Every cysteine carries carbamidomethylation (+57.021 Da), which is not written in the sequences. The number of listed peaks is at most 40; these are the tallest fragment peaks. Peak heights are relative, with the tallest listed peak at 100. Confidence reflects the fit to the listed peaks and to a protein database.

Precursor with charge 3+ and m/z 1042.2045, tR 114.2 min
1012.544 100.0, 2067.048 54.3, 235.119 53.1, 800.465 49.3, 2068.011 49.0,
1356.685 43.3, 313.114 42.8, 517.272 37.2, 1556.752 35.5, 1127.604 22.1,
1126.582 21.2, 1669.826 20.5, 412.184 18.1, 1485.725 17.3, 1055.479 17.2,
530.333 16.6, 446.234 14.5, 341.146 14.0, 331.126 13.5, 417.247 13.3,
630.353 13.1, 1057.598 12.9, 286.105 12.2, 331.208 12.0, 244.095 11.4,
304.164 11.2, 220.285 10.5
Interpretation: GDASVGFVLLVPHYLAETENPDAVIAAAER
How sure: very likely, 90%
Could also be: none close
Formula: C140H218N36O45; Calculated mass: 3123.5877 Da; Bond coverage: 14 of 29; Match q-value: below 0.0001
Explained peaks: 235.119 (PH internal), 244.095 (b3+), 304.164 (y2+), 313.114 (b4-H2O+), 331.126 (b4+), 341.146 (ENP internal), 412.184 (b5-H2O+), 446.234 (y4+), 517.272 (y5+), 630.353 (y6+), 800.465 (y8+), 1012.544 (y10+), 1126.582 (y11+), 1356.685 (y13+), 1485.725 (y14+), 1556.752 (y15+), 1669.826 (y16+), 2067.048 (y19+)

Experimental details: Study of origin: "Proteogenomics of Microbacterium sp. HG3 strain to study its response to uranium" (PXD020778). The sample is from Microbacterium sp. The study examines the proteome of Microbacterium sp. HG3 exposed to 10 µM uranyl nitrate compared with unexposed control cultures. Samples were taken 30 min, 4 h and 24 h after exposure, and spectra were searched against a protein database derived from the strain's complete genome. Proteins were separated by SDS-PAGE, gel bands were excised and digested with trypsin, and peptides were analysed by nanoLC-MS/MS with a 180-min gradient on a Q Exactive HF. Proteolysis: trypsin. Analysis was carried out on Q Exactive HF.